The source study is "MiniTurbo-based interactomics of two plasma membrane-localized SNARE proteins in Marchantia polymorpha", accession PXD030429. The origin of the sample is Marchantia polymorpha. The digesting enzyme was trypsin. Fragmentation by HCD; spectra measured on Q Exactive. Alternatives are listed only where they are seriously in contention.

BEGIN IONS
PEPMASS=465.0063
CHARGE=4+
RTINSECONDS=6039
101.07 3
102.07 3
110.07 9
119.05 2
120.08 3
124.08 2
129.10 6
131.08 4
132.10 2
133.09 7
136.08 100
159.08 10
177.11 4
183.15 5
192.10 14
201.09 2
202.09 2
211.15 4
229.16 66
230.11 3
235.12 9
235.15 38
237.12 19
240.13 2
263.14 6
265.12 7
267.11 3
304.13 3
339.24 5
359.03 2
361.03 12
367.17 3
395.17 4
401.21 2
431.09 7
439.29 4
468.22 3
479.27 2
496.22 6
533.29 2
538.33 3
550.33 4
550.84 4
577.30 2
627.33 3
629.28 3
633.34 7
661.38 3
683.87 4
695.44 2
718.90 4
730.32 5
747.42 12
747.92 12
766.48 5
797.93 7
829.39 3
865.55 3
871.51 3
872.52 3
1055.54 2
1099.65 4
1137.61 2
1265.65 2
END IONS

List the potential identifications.
VYTGAEHPHVAQKPLPL (prob. 99%)

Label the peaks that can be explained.
Q immonium at 101.07, H immonium at 110.07, TG-CO internal at 131.08, y1 at 132.10, Y immonium at 136.08, TG internal at 159.08, AE internal at 201.09, y2-H2O at 211.15, y2 at 229.16, TGA internal at 230.11, HP internal at 235.12, a2 at 235.15, YT-CO internal at 237.12, b2 at 263.14, YT internal at 265.12, EH internal at 267.11, KPL internal at 339.24, GAEH internal at 395.17, y4 at 439.29, y10^2 at 550.33, PHVAQK internal at 661.38, y6 at 695.44, y13^2 at 718.90, y14^2 at 747.42, y14^2+i at 747.92, y7 at 766.48, y15^2 at 797.93, y8 at 865.55, y10 at 1099.65

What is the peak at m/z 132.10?
The m/z 132.10 peak is y1, meaning the last residue (L), charge 1+.

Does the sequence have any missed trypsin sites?
No, none.

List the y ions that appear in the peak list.
y1, y2, y4, y6, y7, y8, y10, y13, y14 and y15.

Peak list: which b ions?
b2.